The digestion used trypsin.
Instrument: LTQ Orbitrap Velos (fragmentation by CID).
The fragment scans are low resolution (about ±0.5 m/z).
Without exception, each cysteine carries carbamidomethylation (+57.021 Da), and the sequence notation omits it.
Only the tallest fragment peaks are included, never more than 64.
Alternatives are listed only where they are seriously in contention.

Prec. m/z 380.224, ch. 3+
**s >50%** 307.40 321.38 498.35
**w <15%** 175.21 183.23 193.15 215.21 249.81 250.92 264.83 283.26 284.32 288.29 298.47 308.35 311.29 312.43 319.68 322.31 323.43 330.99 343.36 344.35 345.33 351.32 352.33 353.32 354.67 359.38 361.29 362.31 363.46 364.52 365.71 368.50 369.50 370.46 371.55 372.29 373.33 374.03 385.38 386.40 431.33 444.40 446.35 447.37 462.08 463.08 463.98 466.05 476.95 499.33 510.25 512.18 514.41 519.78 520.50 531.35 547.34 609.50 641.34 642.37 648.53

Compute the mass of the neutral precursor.
It is 1137.650 Da, since (m/z − 1.00728) × 3 gives that value.

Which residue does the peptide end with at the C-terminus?
R, arginine.

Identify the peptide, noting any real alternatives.
RCNPILPLR
Certainty: probable, 95%
Other candidates: none

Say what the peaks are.
175.21 y1; 249.81 y4++; 264.83 b4++; 321.38 b5++; 385.38 y3; 431.33 b3; 498.35 y4; 499.33 y4 isotope; 641.34 b5; 642.37 b5 isotope

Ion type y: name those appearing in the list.
y1, y3 and y4.

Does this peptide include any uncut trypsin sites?
The sequence shows 1: after R1.

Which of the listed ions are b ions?
b3, b4 and b5.

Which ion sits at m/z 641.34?
Peak at m/z 641.34, assigned b5: the first 5 residues (RCNPI), charge 1+.